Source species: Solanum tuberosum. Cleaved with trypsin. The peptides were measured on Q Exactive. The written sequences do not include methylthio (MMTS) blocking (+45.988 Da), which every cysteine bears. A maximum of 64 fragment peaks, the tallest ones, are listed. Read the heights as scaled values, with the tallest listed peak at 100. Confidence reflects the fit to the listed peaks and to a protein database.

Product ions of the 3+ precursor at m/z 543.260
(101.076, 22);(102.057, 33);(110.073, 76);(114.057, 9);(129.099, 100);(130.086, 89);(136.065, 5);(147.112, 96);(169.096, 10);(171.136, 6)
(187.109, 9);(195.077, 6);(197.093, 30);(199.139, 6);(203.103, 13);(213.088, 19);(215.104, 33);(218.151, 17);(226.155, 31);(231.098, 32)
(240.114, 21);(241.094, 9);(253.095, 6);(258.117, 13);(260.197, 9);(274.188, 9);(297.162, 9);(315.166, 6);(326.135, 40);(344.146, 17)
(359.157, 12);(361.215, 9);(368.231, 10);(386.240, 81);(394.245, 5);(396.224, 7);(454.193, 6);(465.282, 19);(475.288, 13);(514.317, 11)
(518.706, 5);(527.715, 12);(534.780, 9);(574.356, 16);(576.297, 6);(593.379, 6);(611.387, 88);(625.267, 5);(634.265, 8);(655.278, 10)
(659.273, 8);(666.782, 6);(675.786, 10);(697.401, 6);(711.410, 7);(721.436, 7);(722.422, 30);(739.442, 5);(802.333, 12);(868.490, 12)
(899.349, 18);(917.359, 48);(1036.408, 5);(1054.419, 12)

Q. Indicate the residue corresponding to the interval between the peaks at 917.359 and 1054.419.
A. The spacing comes out at 137.060. That corresponds to histidine (H), residue mass 137.059.

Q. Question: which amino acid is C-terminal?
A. K = lysine.

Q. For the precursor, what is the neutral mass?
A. (m/z − 1.00728) × 3 = 1626.758 Da.

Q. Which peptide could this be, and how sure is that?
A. EESRGNEDHVNTIK
Posterior probability: 99%

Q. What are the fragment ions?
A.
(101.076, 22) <n/a>;(102.057, 33) <a1>;(110.073, 76) <imm H>;(114.057, 9) <n/a>;(129.099, 100) <n/a>;(130.086, 89) <y1-NH3>;(136.065, 5) <n/a>;(147.112, 96) <y1>;(169.096, 10) <n/a>;(171.136, 6) <n/a>
(187.109, 9) <n/a>;(195.077, 6) <n/a>;(197.093, 30) <n/a>;(199.139, 6) <n/a>;(203.103, 13) <n/a>;(213.088, 19) <n/a>;(215.104, 33) <n/a>;(218.151, 17) <n/a>;(226.155, 31) <n/a>;(231.098, 32) <a2>
(240.114, 21) <n/a>;(241.094, 9) <n/a>;(253.095, 6) <n/a>;(258.117, 13) <n/a>;(260.197, 9) <y2>;(274.188, 9) <n/a>;(297.162, 9) <n/a>;(315.166, 6) <int VNT>;(326.135, 40) <n/a>;(344.146, 17) <n/a>
(359.157, 12) <n/a>;(361.215, 9) <n/a>;(368.231, 10) <n/a>;(386.240, 81) <n/a>;(394.245, 5) <n/a>;(396.224, 7) <n/a>;(454.193, 6) <n/a>;(465.282, 19) <n/a>;(475.288, 13) <y4>;(514.317, 11) <n/a>
(518.706, 5) <b9-H2O++>;(527.715, 12) <b9++>;(534.780, 9) <n/a>;(574.356, 16) <y5>;(576.297, 6) <n/a>;(593.379, 6) <n/a>;(611.387, 88) <n/a>;(625.267, 5) <b11-H2O++>;(634.265, 8) <b11++>;(655.278, 10) <b6-H2O>
(659.273, 8) <n/a>;(666.782, 6) <n/a>;(675.786, 10) <b12-H2O++>;(697.401, 6) <n/a>;(711.410, 7) <y6>;(721.436, 7) <n/a>;(722.422, 30) <n/a>;(739.442, 5) <n/a>;(802.333, 12) <b7>;(868.490, 12) <n/a>
(899.349, 18) <b8-H2O>;(917.359, 48) <b8>;(1036.408, 5) <b9-H2O>;(1054.419, 12) <b9>

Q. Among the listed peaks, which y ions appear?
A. y1, y2, y4, y5 and y6.

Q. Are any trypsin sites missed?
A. The peptide has 1, after R4.

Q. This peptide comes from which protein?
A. 14-3-3 domain-containing protein (KY290_015882, A0ABQ7VV33), residues 74 to 87; number of other genes with the same peptide: 2.